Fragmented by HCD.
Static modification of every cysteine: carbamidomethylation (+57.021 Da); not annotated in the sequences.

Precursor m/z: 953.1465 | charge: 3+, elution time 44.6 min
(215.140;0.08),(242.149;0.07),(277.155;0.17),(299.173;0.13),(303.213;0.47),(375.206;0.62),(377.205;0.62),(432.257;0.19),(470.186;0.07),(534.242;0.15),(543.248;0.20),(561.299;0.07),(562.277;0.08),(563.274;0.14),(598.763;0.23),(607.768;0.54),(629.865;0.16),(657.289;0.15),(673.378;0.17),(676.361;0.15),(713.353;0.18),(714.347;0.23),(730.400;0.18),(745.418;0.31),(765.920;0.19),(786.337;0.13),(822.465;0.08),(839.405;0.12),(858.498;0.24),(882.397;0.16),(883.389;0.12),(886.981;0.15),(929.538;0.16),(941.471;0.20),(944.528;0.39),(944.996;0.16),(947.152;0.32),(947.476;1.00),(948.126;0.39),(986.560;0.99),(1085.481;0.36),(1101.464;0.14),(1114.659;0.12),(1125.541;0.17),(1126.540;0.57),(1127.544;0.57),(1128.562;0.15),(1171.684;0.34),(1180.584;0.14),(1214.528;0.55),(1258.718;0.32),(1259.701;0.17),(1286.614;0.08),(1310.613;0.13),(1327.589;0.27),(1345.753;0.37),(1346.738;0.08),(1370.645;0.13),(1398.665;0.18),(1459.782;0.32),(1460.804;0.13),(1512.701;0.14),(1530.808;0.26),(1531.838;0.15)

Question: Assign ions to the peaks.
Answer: 303.213 = y2 +KR, 432.257 = y3 +E, 561.299 = y4 +E, 745.418 = y6 +AL, 858.498 = y7 +L, 929.538 = y8 +A, 986.560 = y9 +G, 1114.659 = y10 +K, 1171.684 = y11 +G, 1258.718 = y12 +S, 629.865 = y12^2+, 1345.753 = y13 +S, 673.378 = y13^2+, 1459.782 = y14 +N, 730.400 = y14^2+, 1530.808 = y15 +A, 765.920 = y15^2+, 822.465 = y16^2+ +I, 886.981 = y17^2+ +E, 657.289 = b5, 786.337 = b6 +E, 1085.481 = b9 +LAD, 543.248 = b9^2+, 1214.528 = b10 +E, 607.768 = b10^2+, 1327.589 = b11 +I, 1398.665 = b12 +A, 1512.701 = b13 +N, 882.397 = b7-17, 534.242 = b9-18^2+, 598.763 = b10-18^2+, 947.152 = p-18^3+, 947.476 = p-17^3+, 242.149 = int. GAL, 299.173 = int. IAN

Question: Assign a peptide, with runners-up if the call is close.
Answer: QQERDELADEIANSSGKGALALEEKR
Match probability: 0.99
Other contenders: none found

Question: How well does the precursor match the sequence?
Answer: Calculation gives m/z 953.1477, hence an error of -1.3 ppm.